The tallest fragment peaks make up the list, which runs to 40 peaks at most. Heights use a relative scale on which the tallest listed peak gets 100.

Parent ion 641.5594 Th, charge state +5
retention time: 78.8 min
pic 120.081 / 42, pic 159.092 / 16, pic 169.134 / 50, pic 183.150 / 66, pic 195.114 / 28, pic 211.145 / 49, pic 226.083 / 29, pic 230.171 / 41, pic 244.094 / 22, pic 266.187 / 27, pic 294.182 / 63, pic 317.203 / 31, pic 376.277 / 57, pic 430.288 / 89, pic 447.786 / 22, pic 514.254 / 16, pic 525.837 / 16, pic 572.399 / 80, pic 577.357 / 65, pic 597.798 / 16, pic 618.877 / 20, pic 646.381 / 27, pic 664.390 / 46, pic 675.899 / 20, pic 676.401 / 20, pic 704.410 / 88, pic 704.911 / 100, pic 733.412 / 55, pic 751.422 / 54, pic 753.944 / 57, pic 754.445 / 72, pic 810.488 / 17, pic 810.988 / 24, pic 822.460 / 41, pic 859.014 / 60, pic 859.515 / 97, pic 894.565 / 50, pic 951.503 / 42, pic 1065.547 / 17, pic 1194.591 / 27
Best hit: (tmt)-SLFSSAENEPPVPLVGNWRPPQPVK(tmt)
Certainty: 0.99
Lower-ranked matches: none in contention
PTMs: a TMT 6/10/11-plex tag on the N-terminus and a TMT 6/10/11-plex tag on K25
Error: +1.9 ppm
Intensity explained: 95%
Cleavages seen: 19 of 24
Protein: Carbonic anhydrase 3 (Ca3, P16015)
Taxon: Mus musculus
Neutral mass: 3202.761 Da
Order not shown by the fragments: P10-V12, P20-Q22, P23-V24
Labelled peaks:
120.08	imm. F
159.09	imm. W
183.15	int PL-CO
195.11	int PP
211.15	int PL
226.08	int EN-H2O
230.17	cleaved tag
244.09	int EN
294.18	int PPV
317.20	b(1)
376.28	y(1)
430.29	b(2)
447.79	y(6)++
514.25	int GNWR
525.84	y(7)++
572.40	y(3)
577.36	b(3)
618.88	y(8)++
646.38	b(4)-H2O
664.39	b(4)
675.90	y(9)++
676.40	y(9)++ M+1
704.41	y(10)++
704.91	y(10)++ M+1
733.41	b(5)-H2O
751.42	b(5)
753.94	y(11)++
754.45	y(11)++ M+1
810.49	y(12)++
810.99	y(12)++ M+1
822.46	b(6)
859.01	y(13)++
859.52	y(13)++ M+1
894.57	y(6)
951.50	b(7)
1065.55	b(8)
1194.59	b(9)

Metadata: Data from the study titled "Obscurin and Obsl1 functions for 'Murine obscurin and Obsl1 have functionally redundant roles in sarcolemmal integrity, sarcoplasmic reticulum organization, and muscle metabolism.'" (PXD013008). The sample was prepared from Mus musculus. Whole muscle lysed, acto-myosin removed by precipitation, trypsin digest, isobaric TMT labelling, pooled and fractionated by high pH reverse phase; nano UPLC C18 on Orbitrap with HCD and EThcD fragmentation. Sample details: run type: fraction series; material: soleus muscle. The protease used was trypsin. The mass spectrometer used was LTQ Orbitrap Elite, with HCD as the fragmentation method.